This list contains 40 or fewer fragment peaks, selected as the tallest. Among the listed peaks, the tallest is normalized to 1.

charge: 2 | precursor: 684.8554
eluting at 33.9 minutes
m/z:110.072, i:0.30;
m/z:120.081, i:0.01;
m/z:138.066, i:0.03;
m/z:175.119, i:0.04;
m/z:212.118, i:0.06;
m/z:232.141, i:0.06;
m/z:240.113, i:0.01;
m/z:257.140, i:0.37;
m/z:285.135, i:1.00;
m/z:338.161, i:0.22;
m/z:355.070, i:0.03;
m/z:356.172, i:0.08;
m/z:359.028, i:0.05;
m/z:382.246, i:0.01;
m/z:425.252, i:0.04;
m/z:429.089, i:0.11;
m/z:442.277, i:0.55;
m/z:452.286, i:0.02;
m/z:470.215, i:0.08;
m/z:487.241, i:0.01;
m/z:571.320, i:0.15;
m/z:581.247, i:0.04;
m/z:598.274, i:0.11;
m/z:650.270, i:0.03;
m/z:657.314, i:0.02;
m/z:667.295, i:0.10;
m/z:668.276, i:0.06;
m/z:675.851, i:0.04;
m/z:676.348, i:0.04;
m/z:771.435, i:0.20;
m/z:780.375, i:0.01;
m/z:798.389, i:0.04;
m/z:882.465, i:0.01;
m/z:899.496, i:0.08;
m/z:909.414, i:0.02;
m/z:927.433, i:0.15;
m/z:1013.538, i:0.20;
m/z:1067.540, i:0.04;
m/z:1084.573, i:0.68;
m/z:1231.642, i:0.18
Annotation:
ion	m/z
Imm-H	110.072
Imm-F	120.081
y1	175.119
y2	232.141
a2	257.140
b2	285.135
b3-H2O	338.161
b3	356.172
y4-NH3	425.252
y4	442.277
b4	470.215
y5	571.320
b5-NH3	581.247
b5	598.274
b6-H2O	667.295
b6-NH3	668.276
precursor-H2O 2+	675.851
precursor-NH3 2+	676.348
y7	771.435
b7-H2O	780.375
b7	798.389
y8-NH3	882.465
y8	899.496
b8-H2O	909.414
b8	927.433
y9	1013.538
y10-NH3	1067.540
y10	1084.573
y11	1231.642
Assignment: HFANQSIEPLGR
Probability: 0.99
Modifications: none
Chemical formula: C60H93N19O18
Precursor mass error: +1.2 ppm
Explained intensity: 92%
Bond coverage: 9 of 11
From protein: Cilia- and flagella-associated protein 36 (CFAP36, Q96G28)
Residues whose order the peaks leave open: S6-I7, P9-L10

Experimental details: The material is from Homo sapiens. Fragmentation = HCD.